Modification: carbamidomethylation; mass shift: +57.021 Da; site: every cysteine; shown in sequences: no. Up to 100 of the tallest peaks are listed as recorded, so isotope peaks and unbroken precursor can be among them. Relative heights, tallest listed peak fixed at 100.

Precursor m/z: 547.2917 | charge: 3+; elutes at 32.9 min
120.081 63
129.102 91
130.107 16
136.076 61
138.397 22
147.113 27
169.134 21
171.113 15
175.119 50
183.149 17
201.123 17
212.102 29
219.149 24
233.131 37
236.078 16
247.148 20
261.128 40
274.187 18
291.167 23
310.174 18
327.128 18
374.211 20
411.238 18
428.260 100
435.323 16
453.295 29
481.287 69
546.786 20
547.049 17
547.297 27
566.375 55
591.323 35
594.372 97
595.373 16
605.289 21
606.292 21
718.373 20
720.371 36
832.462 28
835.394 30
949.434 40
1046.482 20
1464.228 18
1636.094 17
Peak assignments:
175.119  y1 +R
274.187  y2 +V
428.260  y4 +PG
591.323  y5 +Y
720.371  y6 +E
835.394  y7 +D
949.434  y8 +N
1046.482  y9 +P
481.287  b5
594.372  b6 +L
411.238  y4-NH3
453.295  a5
566.375  a6
171.113  internal AV
212.102  internal PN
327.128  internal PND
136.076  immonium Y
595.373  b6 M+1
Top candidate: GRPAVLPNDEYPGVR
Confidence: 0.99
Formula: C72H114N22O22 | Theoretical neutral mass: 1638.8478 Da | Matched intensity: 52% | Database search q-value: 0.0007 | From protein: Tyrosinase copper-binding domain-containing protein (ASPBRDRAFT_130999, A0A1L9UDA4) | Organism: Aspergillus brasiliensis | Neutral mass: 1638.853 Da

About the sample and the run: The sample analysed here came from Aspergillus brasiliensis CBS 101740. Conditions of this sample: strain: CBS 101740; material: conidia; treatment: untreated control; dose: 0 J/cm2. The sample was digested using trypsin. The data come from Q Exactive HF.